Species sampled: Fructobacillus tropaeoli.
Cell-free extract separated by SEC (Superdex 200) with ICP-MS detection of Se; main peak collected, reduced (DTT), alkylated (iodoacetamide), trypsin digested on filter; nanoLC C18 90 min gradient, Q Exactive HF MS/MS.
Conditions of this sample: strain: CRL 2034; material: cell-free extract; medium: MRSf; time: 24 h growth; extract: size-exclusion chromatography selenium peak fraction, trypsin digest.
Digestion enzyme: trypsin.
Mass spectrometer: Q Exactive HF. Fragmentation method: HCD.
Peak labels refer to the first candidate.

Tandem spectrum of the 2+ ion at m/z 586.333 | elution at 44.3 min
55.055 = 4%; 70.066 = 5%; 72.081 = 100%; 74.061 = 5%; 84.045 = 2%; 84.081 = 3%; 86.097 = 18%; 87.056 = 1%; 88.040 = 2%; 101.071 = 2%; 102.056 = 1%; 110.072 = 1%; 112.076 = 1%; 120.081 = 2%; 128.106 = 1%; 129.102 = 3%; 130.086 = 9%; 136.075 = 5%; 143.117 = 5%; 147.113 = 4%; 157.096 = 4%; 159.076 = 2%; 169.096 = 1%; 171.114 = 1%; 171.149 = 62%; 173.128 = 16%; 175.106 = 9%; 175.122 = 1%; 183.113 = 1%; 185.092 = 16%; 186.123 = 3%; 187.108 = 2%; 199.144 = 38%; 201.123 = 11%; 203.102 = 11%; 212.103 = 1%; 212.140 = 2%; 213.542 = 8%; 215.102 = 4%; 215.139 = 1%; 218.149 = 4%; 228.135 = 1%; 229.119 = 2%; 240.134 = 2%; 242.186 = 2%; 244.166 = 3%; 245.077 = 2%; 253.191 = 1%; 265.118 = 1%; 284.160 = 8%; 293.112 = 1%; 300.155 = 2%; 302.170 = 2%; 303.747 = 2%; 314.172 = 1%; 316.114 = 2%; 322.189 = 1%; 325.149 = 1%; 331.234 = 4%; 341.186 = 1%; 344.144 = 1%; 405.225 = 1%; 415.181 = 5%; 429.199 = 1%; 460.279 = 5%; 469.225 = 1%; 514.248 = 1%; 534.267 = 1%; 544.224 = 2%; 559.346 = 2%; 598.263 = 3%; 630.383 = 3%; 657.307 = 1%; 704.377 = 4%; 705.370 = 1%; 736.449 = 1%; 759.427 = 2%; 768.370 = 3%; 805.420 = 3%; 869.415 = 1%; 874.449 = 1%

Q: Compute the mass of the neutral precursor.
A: With 1.00728 as the proton mass, (m/z − 1.00728) × 2 = 1170.651 Da.

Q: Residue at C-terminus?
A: Lysine [K].

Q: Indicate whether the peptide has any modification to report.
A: Modifications to report: none.

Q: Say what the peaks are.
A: 147.113: y1 +K, 218.149: y2 +A, 331.234: y3 +L, 460.279: y4 +E, 559.346: y5 +V, 630.383: y6 +A, 759.427: y7 +E, 874.449: y8 +D, 199.144: b2 +VV, 129.102: y1-H2O, 130.086: y1-NH3, 201.123: y2-NH3, 171.149: a2, 143.117: internal AV-CO, 171.114: internal AV, 187.108: internal VD-CO, 215.102: internal VD, 229.119: internal VE, 245.077: internal DE, 300.155: internal EAV, 314.172: internal VVD, 316.114: internal DEA, 344.144: internal VDE, 415.181: internal VDEA, 429.199: internal EAVE, 72.081: V immonium, 84.045: E-H2O immonium, 84.081: K-NH3 immonium, 86.097: L/I immonium, 88.040: D immonium, 102.056: E immonium

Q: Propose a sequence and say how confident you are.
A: VVVDEAVELAK
Confidence: 0.99

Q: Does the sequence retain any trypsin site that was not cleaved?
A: No missed cleavages.

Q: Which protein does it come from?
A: Transcription antitermination protein NusB (nusB, A0A3F3H2E3), residues 103 to 113.

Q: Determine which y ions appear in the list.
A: y1, y2, y3, y4, y5, y6, y7 and y8.